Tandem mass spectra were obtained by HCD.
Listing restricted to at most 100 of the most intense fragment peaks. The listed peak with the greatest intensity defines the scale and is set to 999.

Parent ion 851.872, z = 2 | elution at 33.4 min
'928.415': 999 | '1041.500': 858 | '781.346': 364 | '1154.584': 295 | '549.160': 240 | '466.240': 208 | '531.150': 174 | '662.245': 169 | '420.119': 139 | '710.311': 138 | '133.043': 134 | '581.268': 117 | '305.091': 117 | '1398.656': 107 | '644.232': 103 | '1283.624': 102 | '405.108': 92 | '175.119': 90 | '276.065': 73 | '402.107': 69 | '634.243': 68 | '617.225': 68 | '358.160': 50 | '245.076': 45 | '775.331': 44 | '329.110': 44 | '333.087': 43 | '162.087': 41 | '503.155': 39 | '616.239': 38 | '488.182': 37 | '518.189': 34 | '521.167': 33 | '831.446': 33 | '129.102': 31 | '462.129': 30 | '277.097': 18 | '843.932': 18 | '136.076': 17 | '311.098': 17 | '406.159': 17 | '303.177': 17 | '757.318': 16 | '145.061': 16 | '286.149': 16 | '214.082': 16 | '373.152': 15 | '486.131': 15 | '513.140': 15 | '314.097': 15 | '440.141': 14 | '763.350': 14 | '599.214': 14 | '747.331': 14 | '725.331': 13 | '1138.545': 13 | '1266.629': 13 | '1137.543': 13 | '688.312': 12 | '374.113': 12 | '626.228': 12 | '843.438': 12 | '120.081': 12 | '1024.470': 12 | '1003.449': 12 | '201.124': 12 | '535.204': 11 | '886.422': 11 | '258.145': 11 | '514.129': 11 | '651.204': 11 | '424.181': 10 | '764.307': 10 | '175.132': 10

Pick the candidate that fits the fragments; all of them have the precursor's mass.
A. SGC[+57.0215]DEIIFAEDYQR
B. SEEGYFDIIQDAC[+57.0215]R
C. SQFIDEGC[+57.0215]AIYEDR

It is A, SGC[+57.0215]DEIIFAEDYQR. Matches among the b and y ions: 17 for A, 2 for B and 1 for C.

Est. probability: 0.99
Annotation: 120.081 (imm. F), 133.043 (imm. C(cam)), 136.076 (imm. Y), 145.061 (b2), 175.119 (y1), 245.076 (internal DE), 276.065 (internal C[+57.0215]D), 277.097 (a3), 286.149 (y2-NH3), 303.177 (y2), 305.091 (b3), 333.087 (internal GC[+57.0215]D), 358.160 (internal DEI), 402.107 (b4-H2O), 405.108 (internal C[+57.0215]DE), 420.119 (b4), 462.129 (internal GC[+57.0215]DE), 466.240 (y3), 518.189 (internal C[+57.0215]DEI), 521.167 (a5), 531.150 (b5-H2O), 549.160 (b5), 581.268 (y4), 644.232 (b6-H2O), 662.245 (b6), 710.311 (y5), 747.331 (a7), 757.318 (b7-H2O), 775.331 (b7), 781.346 (y6), 928.415 (y7), 1024.470 (y8-NH3), 1041.500 (y8), 1154.584 (y9), 1283.624 (y10), 1398.656 (y11)